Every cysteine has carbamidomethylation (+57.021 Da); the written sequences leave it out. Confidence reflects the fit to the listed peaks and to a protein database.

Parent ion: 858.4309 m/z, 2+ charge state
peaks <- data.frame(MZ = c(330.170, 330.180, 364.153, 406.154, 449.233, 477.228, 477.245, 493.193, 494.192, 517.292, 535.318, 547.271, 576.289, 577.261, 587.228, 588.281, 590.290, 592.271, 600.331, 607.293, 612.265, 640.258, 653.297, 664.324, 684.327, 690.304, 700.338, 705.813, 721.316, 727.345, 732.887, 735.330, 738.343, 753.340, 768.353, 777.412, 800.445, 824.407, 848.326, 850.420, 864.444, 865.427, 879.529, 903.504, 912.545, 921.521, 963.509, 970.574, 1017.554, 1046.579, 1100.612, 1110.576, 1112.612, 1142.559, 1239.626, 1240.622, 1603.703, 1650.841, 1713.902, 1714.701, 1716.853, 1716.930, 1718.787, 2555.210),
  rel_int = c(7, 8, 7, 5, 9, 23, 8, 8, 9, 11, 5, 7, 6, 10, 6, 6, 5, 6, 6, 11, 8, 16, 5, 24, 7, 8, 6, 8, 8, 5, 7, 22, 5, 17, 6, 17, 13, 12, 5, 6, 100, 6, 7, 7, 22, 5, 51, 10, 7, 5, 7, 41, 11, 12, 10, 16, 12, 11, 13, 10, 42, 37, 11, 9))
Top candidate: ISFEEFVSLM[Oxidation]QELK
Match probability: 99%
Modified residues: oxidation on M10; Formula: C78H122N16O25S; Backbone bonds with an ion: 7 of 13; Species: Bos taurus; Stretches of unproven order: I1-E4, Q11-K14
Identified fragments: y4 517.292, y5 664.324, y6 777.412, y7 864.444, y8 963.509, y9 1110.576, y10 1239.626, b4 477.228, b6 753.340, y5-CH4SO 600.331, y7-CH4SO 800.445, y9-CH4SO 1046.579, y9-NH3++ 547.271, b3-H2O 330.180, b6-H2O 735.330, a4 449.233, FEE internal 406.154

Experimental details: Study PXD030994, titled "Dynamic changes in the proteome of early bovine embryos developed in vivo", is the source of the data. organism=Bos taurus. The study follows proteome changes across preimplantation development of bovine embryos produced in vivo in superovulated, inseminated donor cows. Pools of embryos at successive stages (8-12 cell, morula, compact morula, blastocyst in these runs) were compared by label-free spectral counting, with pairwise comparisons between consecutive stages. Sample details: strain: Holstein (donor dams); material: pooled embryos; setting: developed in vivo; time: blastocyst. The proteins had been digested by trypsin. Acquired on timsTOF Pro.